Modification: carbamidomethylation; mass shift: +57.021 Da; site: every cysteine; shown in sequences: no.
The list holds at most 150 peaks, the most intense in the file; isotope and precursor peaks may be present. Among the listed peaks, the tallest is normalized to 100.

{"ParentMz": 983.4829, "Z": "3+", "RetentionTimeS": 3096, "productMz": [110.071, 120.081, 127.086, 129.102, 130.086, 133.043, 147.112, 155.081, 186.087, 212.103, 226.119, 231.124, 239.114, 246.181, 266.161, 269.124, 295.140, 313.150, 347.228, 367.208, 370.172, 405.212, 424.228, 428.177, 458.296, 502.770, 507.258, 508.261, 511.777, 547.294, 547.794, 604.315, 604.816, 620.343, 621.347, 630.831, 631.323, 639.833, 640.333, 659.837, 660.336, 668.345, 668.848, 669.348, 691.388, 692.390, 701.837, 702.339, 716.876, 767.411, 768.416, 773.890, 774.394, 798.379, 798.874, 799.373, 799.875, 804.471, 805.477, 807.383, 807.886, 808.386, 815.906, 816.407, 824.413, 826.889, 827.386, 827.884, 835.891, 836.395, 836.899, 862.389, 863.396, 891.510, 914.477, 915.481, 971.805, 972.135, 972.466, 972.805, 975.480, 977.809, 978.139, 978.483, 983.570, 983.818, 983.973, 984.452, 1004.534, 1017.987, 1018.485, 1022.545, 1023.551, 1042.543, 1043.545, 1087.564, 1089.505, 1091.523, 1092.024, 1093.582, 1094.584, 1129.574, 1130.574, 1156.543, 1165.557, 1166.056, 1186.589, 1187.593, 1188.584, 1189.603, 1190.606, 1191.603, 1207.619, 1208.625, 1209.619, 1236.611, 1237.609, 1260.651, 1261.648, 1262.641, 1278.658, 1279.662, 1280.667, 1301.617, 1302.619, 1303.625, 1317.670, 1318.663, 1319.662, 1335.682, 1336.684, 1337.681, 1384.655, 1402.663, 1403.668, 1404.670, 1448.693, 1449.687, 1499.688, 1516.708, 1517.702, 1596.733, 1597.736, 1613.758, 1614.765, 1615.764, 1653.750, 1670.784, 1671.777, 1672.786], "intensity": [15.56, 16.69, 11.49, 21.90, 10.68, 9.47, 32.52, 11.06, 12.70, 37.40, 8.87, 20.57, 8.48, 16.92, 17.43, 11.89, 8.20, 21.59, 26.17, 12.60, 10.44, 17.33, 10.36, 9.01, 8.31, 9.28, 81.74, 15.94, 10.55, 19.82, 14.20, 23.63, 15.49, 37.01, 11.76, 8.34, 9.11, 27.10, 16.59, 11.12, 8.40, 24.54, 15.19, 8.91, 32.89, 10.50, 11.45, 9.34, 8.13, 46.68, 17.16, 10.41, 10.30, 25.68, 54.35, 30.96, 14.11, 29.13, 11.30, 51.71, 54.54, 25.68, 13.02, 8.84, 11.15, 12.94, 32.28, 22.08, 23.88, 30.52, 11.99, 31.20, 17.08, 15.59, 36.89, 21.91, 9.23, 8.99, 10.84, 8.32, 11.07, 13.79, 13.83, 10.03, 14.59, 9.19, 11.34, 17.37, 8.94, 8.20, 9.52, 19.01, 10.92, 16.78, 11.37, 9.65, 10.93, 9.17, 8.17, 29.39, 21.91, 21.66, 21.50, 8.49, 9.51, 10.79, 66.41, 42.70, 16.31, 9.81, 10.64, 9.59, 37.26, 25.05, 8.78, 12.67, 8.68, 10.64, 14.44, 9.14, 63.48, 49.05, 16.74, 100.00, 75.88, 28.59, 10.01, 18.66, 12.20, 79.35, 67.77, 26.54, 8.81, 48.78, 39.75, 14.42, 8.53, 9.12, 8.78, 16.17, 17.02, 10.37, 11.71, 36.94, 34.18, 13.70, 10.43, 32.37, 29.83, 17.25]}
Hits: {"KHTGPGILSMANAGPNTN(deam)GSQFFICTVK": 0.99}
PTMs: deamidation on N18 | Mass error: -1.8 ppm | Matched intensity: 90% | Bond coverage: 24 of 27 | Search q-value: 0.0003 | Neutral mass: 2947.427 Da | Order not fixed by the main ion series: K1-H2, P5-I7
What each peak is: {"110.07": "imm(H)", "120.08": "imm(F)", "127.09": "internal GP-CO", "129.10": "y_1-H2O", "130.09": "y_1-NH3", "133.04": "imm(C(cam))", "147.11": "y_1", "155.08": "internal GP", "186.09": "internal AN", "212.10": "internal PN", "226.12": "internal AGP", "239.11": "internal HT", "246.18": "y_2", "266.16": "b_2", "269.12": "internal GPN", "295.14": "internal PNT-H2O", "313.15": "internal PNT", "347.23": "y_3", "367.21": "b_3", "370.17": "internal GPNT", "424.23": "b_4", "428.18": "internal PNTN(deam)", "502.77": "b_10-H2O 2+", "507.26": "y_4", "508.26": "y_4 13C", "511.78": "b_10 2+", "547.29": "b_11 2+", "547.79": "b_11 2+ 13C", "604.32": "b_12 2+", "604.82": "b_12 2+ 13C", "620.34": "y_5", "621.35": "y_5 13C", "630.83": "b_13-H2O 2+", "631.32": "b_13-NH3 2+", "639.83": "b_13 2+", "640.33": "b_13 2+ 13C", "659.84": "b_14-NH3 2+", "660.34": "b_14-NH3 2+ 13C", "668.35": "b_14 2+", "668.85": "b_14 2+ 13C", "669.35": "b_14 2+ 13C2", "691.39": "b_7", "692.39": "b_7 13C", "701.84": "y_12 2+", "702.34": "y_12 2+ 13C", "716.88": "b_15 2+", "767.41": "y_6", "768.42": "y_6 13C", "773.89": "b_16 2+", "774.39": "b_16 2+ 13C", "798.38": "y_14-H2O 2+", "798.87": "y_14-NH3 2+", "799.37": "y_14-NH3 2+ 13C", "799.88": "y_14-NH3 2+ 13C2", "804.47": "b_8", "805.48": "b_8 13C", "807.38": "y_14 2+", "807.89": "y_14 2+ 13C", "808.39": "y_14 2+ 13C2", "815.91": "b_17-NH3 2+", "816.41": "b_17-NH3 2+ 13C", "824.41": "b_17 2+", "826.89": "y_15-H2O 2+", "827.39": "y_15-NH3 2+", "827.88": "y_15-NH3 2+ 13C", "835.89": "y_15 2+", "836.40": "y_15 2+ 13C", "836.90": "y_15 2+ 13C2", "891.51": "b_9", "914.48": "y_7", "915.48": "y_7 13C", "977.81": "parent-NH3 3+", "978.14": "parent-NH3 3+ 13C", "1004.53": "b_10-H2O", "1017.99": "b_21 2+", "1018.49": "b_21 2+ 13C", "1022.55": "b_10", "1023.55": "b_10 13C", "1042.54": "y_8", "1043.55": "y_8 13C", "1091.52": "b_22 2+", "1092.02": "b_22 2+ 13C", "1093.58": "b_11", "1094.58": "b_11 13C", "1129.57": "y_9", "1130.57": "y_9 13C", "1156.54": "b_23-NH3 2+", "1186.59": "y_10", "1187.59": "y_10 13C", "1189.60": "b_12-H2O", "1190.61": "b_12-NH3", "1191.60": "b_12-NH3 13C", "1207.62": "b_12", "1208.63": "b_12 13C", "1209.62": "b_12 13C2", "1260.65": "b_13-H2O", "1261.65": "b_13-H2O 13C", "1262.64": "b_13-H2O 13C2", "1278.66": "b_13", "1279.66": "b_13 13C", "1280.67": "b_13 13C2", "1301.62": "y_11", "1302.62": "y_11 13C", "1303.63": "y_11 13C2", "1317.67": "b_14-H2O", "1318.66": "b_14-NH3", "1319.66": "b_14-NH3 13C", "1335.68": "b_14", "1336.68": "b_14 13C", "1337.68": "b_14 13C2", "1384.66": "y_12-H2O", "1402.66": "y_12", "1403.67": "y_12 13C", "1404.67": "y_12 13C2", "1499.69": "y_13-NH3", "1516.71": "y_13", "1517.70": "y_13 13C", "1596.73": "y_14-NH3", "1597.74": "y_14-NH3 13C", "1613.76": "y_14", "1614.77": "y_14 13C", "1615.76": "y_14 13C2", "1653.75": "y_15-NH3", "1670.78": "y_15", "1671.78": "y_15 13C", "1672.79": "y_15 13C2"}

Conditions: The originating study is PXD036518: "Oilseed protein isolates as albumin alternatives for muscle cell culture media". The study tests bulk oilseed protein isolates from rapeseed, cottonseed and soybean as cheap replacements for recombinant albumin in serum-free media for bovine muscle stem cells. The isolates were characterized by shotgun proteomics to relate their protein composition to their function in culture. The sample: organism: Brassica napus; material: rapeseed protein isolate; extract: alkaline extraction, acid precipitation, soluble at pH 7.2, ultrafiltration 3 kDa. Protease: trypsin. The peptide ions were fragmented by HCD; the mass spectrometer was Orbitrap Exploris 480.